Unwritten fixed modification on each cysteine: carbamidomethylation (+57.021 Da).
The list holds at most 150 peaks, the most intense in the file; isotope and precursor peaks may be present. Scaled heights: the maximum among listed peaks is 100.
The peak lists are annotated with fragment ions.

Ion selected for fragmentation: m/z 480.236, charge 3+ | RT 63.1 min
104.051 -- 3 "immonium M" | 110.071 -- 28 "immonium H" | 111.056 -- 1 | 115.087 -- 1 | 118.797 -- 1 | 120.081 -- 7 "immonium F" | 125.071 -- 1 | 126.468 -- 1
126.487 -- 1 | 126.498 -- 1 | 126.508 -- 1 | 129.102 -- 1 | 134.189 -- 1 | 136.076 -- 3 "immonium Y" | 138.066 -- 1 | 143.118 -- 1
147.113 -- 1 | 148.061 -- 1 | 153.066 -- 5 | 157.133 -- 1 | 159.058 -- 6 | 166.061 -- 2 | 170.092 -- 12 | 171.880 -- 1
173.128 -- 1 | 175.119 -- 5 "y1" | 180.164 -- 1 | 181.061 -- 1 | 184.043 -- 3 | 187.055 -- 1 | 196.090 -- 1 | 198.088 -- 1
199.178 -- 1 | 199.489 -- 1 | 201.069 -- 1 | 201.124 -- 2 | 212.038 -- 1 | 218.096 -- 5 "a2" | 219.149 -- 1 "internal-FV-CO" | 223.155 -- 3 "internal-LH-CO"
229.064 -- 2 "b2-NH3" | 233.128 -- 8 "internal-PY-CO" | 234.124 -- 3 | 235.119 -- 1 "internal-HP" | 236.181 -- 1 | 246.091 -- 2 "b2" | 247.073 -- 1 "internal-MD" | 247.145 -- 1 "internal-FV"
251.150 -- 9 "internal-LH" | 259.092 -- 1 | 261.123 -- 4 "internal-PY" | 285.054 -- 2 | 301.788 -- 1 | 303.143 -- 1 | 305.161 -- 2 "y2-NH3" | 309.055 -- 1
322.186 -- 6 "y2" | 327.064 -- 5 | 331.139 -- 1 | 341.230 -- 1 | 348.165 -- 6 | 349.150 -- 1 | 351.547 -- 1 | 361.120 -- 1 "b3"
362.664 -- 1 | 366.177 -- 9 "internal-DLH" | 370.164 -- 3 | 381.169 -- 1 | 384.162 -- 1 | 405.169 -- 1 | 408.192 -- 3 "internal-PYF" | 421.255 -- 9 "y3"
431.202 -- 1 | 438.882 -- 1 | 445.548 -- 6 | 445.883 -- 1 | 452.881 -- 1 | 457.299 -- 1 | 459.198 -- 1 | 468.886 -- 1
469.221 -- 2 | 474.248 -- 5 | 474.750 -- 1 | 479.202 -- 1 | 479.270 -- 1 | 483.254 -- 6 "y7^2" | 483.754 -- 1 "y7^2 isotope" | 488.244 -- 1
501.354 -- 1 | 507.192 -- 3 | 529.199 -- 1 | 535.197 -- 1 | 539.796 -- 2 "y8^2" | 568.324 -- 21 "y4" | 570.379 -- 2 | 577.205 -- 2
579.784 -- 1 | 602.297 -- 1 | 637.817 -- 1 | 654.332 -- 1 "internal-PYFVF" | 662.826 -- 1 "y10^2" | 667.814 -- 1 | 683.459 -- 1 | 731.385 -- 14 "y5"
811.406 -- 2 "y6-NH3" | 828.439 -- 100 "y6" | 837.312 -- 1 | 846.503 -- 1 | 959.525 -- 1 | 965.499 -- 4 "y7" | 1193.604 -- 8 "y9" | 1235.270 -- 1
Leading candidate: NMDLHPYFVFR (firm, 99%)
Modifications: none | Cleavages seen: 10 of 10 | Protein match: S-adenosyl-L-methionine-dependent methyltransferase (SMACR_09840, A0A8S8Z961) | Neutral mass: 1437.686 Da

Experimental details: The sample derives from Sordaria macrospora. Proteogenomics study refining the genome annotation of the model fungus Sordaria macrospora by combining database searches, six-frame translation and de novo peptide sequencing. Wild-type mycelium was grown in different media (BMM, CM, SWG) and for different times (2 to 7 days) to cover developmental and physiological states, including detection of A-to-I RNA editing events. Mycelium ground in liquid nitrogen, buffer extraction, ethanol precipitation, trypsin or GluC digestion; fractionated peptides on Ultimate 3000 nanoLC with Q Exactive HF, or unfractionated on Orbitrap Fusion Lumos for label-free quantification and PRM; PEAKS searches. Recorded for this sample: strain: R19027 (wild type); genotype: wild type; genome: PRJNA391581; material: mycelium; time: 7 days; medium: BMM liquid medium; method: trypsin digestion, pH 8. The digest was prepared with trypsin.